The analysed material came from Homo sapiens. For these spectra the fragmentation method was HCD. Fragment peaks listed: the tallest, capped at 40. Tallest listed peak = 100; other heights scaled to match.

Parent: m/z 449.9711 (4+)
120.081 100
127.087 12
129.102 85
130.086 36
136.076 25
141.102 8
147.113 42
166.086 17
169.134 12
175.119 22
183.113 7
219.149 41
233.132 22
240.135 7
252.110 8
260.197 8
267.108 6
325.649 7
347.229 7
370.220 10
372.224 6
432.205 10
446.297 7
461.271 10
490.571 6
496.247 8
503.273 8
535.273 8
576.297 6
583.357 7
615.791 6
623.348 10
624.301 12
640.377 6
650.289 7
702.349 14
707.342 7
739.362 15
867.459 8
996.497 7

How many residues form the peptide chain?
A total of 15 residues.

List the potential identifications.
FVM(ox)GVNHEKYDNSLK (confidence 0.99)

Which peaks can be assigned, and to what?
147.113 y1 | 260.197 y2 | 347.229 y3 | 461.271 y4 | 576.297 y5 | 739.362 y6 | 867.459 y7 | 996.497 y8 | 624.301 y10++ | 702.349 y12++ | 129.102 y1-H2O | 130.086 y1-NH3 | 615.791 y10-NH3++ | 219.149 a2 | 252.110 int(NH) | 267.108 int(HE) | 120.081 F immonium | 136.076 Y immonium

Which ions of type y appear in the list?
y1, y2, y3, y4, y5, y6, y7, y8, y10 and y12.

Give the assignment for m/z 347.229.
For m/z 347.229, the assignment is y3: the last 3 residues (SLK), charge 1+.

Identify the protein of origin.
Glyceraldehyde-3-phosphate dehydrogenase (GAPDH, P04406), residues 131 to 145.

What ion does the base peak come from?
m/z 120.081 is labelled F immonium, which refers to the immonium ion of phenylalanine.